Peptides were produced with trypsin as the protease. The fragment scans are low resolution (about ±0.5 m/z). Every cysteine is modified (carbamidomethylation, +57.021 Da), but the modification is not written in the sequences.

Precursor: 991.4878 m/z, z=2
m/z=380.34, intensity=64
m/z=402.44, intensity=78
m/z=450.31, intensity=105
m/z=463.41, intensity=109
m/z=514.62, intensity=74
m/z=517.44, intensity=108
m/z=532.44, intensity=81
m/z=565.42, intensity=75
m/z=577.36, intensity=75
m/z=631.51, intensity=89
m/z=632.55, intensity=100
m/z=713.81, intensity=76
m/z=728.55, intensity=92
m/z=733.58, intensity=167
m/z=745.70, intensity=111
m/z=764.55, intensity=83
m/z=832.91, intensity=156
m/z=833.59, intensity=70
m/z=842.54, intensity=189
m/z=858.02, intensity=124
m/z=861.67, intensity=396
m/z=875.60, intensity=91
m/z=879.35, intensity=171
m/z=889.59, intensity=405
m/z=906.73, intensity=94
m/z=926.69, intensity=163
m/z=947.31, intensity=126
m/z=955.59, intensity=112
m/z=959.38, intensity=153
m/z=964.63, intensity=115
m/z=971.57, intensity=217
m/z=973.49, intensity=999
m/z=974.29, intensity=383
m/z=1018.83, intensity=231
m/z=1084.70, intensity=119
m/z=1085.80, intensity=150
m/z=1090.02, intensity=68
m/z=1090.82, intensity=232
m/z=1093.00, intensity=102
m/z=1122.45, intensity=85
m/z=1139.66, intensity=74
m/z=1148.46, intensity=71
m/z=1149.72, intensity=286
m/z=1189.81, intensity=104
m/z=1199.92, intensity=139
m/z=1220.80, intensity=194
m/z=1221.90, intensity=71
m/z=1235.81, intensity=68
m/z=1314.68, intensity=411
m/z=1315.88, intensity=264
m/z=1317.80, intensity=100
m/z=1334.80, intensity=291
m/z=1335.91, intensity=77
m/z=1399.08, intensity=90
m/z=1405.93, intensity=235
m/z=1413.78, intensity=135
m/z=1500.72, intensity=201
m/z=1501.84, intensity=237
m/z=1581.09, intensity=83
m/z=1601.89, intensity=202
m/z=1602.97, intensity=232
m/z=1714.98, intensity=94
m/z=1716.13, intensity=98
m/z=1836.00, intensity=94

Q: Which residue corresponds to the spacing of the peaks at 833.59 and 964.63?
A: Observed 131.04, residue mass 131.04, matched to methionine (M).

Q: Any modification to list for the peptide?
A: No modification to report.

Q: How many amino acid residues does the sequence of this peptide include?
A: Length: 18 residues.

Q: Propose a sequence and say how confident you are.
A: IFTNTANAMEGVTDDVKR
Estimated confidence: 99%

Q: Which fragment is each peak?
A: y3 (402.44), y4 (517.44), b5 (577.36), b6-NH3 (631.51), y5 (632.55), y6 (733.58), b8 (833.59), y16 2+ (861.67), y8 (889.59), b9 (964.63), y9 (1018.83), y10 (1149.72), y11 (1220.80), y11 isotope (1221.90), y12-NH3 (1317.80), y12 (1334.80), y12 isotope (1335.91), y13 (1405.93), y15-H2O (1602.97)